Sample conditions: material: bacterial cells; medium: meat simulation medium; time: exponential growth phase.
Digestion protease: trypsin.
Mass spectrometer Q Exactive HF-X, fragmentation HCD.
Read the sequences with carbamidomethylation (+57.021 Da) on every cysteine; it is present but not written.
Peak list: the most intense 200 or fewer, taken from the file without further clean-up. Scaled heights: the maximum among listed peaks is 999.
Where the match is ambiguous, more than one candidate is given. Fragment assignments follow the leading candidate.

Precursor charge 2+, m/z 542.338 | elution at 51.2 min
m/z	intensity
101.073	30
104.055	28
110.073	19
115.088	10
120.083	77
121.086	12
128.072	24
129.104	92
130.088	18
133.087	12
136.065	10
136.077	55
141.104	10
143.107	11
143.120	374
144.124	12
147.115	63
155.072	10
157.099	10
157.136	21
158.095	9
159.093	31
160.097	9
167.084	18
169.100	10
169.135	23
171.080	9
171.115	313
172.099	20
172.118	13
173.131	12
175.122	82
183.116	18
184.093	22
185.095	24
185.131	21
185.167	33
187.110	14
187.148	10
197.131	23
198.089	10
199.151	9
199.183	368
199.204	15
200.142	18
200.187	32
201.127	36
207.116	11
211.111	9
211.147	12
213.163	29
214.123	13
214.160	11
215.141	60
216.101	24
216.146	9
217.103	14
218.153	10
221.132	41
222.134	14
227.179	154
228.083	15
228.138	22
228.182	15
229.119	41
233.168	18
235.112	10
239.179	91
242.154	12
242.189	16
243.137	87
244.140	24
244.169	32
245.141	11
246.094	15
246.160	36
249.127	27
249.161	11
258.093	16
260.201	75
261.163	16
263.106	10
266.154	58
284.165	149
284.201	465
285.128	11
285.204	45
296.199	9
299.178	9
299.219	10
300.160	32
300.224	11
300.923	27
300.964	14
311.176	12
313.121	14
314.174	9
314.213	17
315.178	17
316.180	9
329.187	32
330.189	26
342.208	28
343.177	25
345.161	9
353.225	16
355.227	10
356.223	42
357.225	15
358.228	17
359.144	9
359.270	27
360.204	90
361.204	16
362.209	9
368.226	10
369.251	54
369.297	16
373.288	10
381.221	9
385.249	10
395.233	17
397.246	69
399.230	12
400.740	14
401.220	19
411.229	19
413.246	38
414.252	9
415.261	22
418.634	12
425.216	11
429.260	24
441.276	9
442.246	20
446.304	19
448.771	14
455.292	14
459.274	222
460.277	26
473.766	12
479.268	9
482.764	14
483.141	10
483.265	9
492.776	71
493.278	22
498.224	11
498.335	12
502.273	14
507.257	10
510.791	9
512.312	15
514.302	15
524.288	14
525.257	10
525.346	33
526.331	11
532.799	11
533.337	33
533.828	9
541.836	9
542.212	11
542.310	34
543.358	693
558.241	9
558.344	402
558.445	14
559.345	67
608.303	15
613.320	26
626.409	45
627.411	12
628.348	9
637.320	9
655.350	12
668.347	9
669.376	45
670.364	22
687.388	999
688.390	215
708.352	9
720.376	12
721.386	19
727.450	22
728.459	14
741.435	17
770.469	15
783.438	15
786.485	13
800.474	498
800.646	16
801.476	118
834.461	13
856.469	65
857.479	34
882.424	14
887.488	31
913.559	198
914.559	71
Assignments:
m/z 143.120: a2
m/z 144.124: a2 13C
m/z 158.095: y1-17
m/z 171.115: b2
m/z 172.118: b2 13C
m/z 175.122: y1
m/z 199.183: int(IL-28)
m/z 200.187: int(IL-28) 13C
m/z 214.123: int(VN)
m/z 215.141: int(IE-28)
m/z 216.146: int(IE-28) 13C
m/z 227.179: int(IL)
m/z 228.182: int(IL) 13C
m/z 243.137: int(IE)
m/z 244.140: int(IE) 13C
m/z 246.160: y2
m/z 284.201: b3
m/z 285.204: b3 13C
m/z 342.208: int(IEV)
m/z 343.177: y3-17
m/z 356.223: int(LIE)
m/z 357.225: int(LIE) 13C
m/z 360.204: y3
m/z 361.204: y3 13C
m/z 400.740: y7(2+)
m/z 441.276: int(IEVV)
m/z 442.246: y4-17
m/z 448.771: y8-17(2+)
m/z 455.292: int(LIEV)
m/z 459.274: y4
m/z 460.277: y4 13C
m/z 498.335: a5
m/z 526.331: b5
m/z 533.337: parent-18(2+)
m/z 533.828: parent-17(2+)
m/z 558.344: y5
m/z 559.345: y5 13C
m/z 669.376: y6-18
m/z 670.364: y6-17
m/z 687.388: y6
m/z 688.390: y6 13C
m/z 800.474: y7
m/z 801.476: y7 13C
m/z 913.559: y8
m/z 914.559: y8 13C
Likeliest peptide: GILIEVVNAR
ID confidence: 99%
PTMs: none
Calculated mass: 1082.6448 Da
Explained intensity: 57%
Bond coverage: 8 of 9
Observed mass: 1082.661 Da
Residues whose order the peaks leave open: G1-I2